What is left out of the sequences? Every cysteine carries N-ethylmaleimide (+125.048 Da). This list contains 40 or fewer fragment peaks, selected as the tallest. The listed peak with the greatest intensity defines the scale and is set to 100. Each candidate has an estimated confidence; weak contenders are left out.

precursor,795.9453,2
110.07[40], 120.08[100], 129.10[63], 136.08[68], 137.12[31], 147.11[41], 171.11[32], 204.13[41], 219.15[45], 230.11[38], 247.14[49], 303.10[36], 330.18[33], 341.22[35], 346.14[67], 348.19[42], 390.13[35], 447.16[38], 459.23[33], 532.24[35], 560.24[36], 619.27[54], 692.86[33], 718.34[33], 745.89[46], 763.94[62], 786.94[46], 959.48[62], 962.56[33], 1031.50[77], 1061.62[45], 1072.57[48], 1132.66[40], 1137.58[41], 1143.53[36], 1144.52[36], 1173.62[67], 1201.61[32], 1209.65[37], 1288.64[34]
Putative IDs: {"VLQLFEDNKVVMR": "85%", "other": "15%"}
Mods: none
Formula: C71H119N19O20S
Precursor error: +10.1 ppm
Matched intensity: 16%
Cleavages seen: 3 of 12
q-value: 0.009
Residues whose order the peaks leave open: V1-Q3, F5-N8, K9-R13
What each peak is: {"y9": 1137.58, "b3": 341.22, "b8": 959.48, "precursor-H2O^2+": 786.94, "imm. F": 120.08}

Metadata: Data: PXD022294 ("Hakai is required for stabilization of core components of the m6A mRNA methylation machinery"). Organism: Drosophila melanogaster. Conditions of this sample: strain: S2R+; material: cells; silac mix: Hakai knockdown (heavy) vs lacZ control knockdown (light), forward. Protease used: trypsin. The instrument was Q Exactive Plus, and the fragmentation method was HCD.